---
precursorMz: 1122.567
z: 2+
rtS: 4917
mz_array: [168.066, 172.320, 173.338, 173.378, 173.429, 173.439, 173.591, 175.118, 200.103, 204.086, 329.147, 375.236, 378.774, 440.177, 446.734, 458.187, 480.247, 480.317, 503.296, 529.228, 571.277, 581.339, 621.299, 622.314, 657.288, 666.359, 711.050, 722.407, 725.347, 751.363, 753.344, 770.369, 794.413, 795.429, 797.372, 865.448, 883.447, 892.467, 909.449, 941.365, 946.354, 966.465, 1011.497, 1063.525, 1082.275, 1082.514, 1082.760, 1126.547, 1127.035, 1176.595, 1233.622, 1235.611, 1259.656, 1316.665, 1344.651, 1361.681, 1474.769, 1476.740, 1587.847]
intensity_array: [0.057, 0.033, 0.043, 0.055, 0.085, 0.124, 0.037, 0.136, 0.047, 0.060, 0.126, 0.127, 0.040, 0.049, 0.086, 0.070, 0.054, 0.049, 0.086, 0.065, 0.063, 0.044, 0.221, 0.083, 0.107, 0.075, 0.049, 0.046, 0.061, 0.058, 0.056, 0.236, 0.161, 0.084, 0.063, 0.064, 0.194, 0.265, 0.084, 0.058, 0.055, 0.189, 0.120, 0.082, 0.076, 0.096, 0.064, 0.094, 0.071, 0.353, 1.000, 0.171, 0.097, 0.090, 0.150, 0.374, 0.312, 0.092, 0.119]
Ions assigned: 1233.622 (y11); 1361.681 (y12); 1176.595 (y10); 1474.769 (y13); 770.369 (b7); 883.447 (b8); 966.465 (y8); 794.413 (y6); 1344.651 (y12-NH3); 175.118 (y1); 375.236 (y3); 329.147 (b3); 1011.497 (b9); 1587.847 (y14); 657.288 (b6); 503.296 (y4); 909.449 (y7); 666.359 (y5); 458.187 (QEAE internal); 529.228 (b5); 865.448 (b8-H2O); 753.344 (b7-NH3); 200.103 (b2)
Putative peptide: AQEAEQLLQGPLGDQYQTVR (near certain, 98%)
Mods: none
Elemental formula: C96H154N28O34
Monoisotopic mass: 2243.1182 Da
Backbone bonds with an ion: 15 of 19
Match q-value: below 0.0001
Stretches of unproven order: A1-Q2, A4-E5, P11-L12, T18-V19

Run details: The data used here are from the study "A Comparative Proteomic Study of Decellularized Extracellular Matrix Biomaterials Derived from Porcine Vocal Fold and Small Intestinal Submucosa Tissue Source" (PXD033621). The material is from Sus scrofa. Experimental condition: material: vocal fold; treatment: native (not decellularized). The peptides come from proteins digested with trypsin. Instrument: Orbitrap Fusion.